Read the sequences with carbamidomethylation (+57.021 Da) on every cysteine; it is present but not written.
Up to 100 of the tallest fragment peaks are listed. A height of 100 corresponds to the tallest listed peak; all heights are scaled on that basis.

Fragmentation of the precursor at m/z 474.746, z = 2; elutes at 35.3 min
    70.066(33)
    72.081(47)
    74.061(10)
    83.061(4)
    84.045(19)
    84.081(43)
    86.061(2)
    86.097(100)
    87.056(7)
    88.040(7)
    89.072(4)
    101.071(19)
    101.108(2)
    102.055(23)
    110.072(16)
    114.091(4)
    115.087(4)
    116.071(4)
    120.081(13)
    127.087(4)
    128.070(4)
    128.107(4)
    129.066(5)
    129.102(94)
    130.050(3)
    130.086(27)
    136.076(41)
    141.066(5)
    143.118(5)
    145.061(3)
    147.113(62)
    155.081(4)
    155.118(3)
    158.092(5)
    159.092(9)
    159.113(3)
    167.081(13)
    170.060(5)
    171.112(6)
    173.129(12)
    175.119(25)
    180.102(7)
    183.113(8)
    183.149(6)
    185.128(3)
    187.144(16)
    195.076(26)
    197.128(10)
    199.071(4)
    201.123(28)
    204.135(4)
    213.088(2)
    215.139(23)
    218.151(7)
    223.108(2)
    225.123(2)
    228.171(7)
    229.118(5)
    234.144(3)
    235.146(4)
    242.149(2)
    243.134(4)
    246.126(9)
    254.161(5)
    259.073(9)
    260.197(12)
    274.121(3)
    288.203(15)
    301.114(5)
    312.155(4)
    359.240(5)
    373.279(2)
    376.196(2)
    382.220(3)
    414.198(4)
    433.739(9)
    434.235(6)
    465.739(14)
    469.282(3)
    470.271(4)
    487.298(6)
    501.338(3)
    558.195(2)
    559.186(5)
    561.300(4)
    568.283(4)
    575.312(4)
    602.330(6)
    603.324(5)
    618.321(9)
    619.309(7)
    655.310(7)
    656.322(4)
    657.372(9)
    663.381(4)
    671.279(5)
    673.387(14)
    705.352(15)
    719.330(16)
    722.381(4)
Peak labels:
  147.113 y1
  260.197 y2
  373.279 y3
  501.338 y4
  673.387 y6
  129.102 y1-H2O
  130.086 y1-NH3
  259.073 b2-NH3
  558.195 b5-H2O
  559.186 b5-NH3
  671.279 b6-H2O
  101.071 a1
  465.739 parent-H2O^2
  301.114 int(GDQ)
  414.198 int(GDQL)
  84.045 imm Q-NH3
  84.081 imm K-NH3
  86.097 imm L/I
  88.040 imm D
  101.108 imm K
Hits:
1. QM[Oxidation]GDQLIK - 99%
Formula: C39H69N11O14S | Matched intensity: 40% | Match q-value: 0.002 | Species: Homo sapiens

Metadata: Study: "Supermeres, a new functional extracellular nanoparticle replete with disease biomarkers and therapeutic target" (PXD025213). Source organism: Homo sapiens. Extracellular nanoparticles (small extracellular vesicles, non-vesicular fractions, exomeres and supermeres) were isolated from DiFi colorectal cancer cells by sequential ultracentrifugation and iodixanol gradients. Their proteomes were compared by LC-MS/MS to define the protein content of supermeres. Digested with trypsin. Spectra were acquired by HCD fragmentation; the instrument was Q Exactive Plus.